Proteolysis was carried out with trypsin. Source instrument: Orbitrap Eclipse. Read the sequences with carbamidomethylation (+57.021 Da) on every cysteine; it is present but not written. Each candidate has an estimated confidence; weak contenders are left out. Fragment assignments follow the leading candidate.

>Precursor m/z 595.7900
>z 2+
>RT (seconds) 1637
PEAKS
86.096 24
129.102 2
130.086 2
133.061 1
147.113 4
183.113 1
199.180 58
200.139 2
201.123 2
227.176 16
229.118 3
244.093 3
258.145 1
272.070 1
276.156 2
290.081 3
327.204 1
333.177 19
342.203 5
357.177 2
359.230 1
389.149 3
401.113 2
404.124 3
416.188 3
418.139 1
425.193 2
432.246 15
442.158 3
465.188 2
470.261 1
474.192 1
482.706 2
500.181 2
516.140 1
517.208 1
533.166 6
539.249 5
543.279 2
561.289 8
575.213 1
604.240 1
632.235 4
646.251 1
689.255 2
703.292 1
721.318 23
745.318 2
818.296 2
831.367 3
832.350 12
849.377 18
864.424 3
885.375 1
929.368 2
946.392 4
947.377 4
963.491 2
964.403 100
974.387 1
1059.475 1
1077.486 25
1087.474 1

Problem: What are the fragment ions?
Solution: 964.40 (y8), 199.18 (a2), 1077.49 (y9), 86.10 (L/I immonium), 721.32 (y6), 333.18 (y3), 849.38 (y7), 227.18 (b2), 432.25 (y4), 832.35 (y7-NH3), 561.29 (y5), 533.17 (internal DQCE), 342.20 (b3), 539.25 (y9 2+), 147.11 (y1), 947.38 (y8-NH3), 946.39 (y8-H2O), 831.37 (y7-H2O), 244.09 (internal DQ), 389.15 (internal CEV), 290.08 (internal CE), 404.12 (internal DQC), 229.12 (internal LD), 416.19 (y7-H2O 2+), 129.10 (y1-H2O), 357.18 (internal LDQ), 425.19 (y7 2+), 130.09 (y1-NH3), 482.71 (y8 2+), 543.28 (y5-H2O), 201.12 (internal LD-CO), 276.16 (y2), 258.15 (y2-H2O), 517.21 (internal LDQC), 474.19 (y8-NH3 2+), 1059.48 (y9-H2O), 470.26 (b4), 272.07 (internal CE-H2O), 418.14 (internal QCE)

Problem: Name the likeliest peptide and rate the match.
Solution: ILDQCEVGEK
How sure: firm

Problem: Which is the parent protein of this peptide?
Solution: Protease Do-like 1 (KIW84_011471, A0A9D5GUQ2, Pisum sativum), residues 402 to 411.

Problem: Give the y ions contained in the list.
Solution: y1, y2, y3, y4, y5, y6, y7, y8 and y9.

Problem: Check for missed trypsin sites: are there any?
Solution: No missed sites.

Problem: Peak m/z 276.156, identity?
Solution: Ion: y2. m/z: 276.156. Corresponds to the last 2 residues (EK), charge 1+.